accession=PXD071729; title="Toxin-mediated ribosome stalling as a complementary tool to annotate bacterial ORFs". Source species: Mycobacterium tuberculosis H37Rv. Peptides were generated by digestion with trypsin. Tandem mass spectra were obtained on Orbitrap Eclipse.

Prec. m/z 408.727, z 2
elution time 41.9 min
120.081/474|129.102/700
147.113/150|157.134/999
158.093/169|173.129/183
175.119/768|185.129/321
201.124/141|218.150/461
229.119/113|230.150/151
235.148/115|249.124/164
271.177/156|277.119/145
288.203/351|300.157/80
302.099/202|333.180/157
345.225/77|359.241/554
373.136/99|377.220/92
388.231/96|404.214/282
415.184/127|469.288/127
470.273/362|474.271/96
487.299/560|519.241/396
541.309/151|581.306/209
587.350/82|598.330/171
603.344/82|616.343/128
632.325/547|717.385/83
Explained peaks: y1 147.113, y2 218.150, y3 333.180, y4 404.214, y5 519.241, y6 632.325, b2 185.129, y1-H2O 129.102, y2-NH3 201.124, a2 157.134, LDA internal 300.157, DAD internal 302.099, DADA internal 373.136, LDAD internal 415.184
Possible sequences:
1. ALLDADAK, probability 0.99
Modified residues: none
Organism: Mycobacterium tuberculosis
Neutral mass: 815.439 Da
Likely co-fragmented peptide: TKFETEQALR (3+, m/z 408.22): y1 175.119, b2 230.150, y2 288.203, y3 359.241, b3 377.220, y4 487.299, y5 616.343, y6 717.385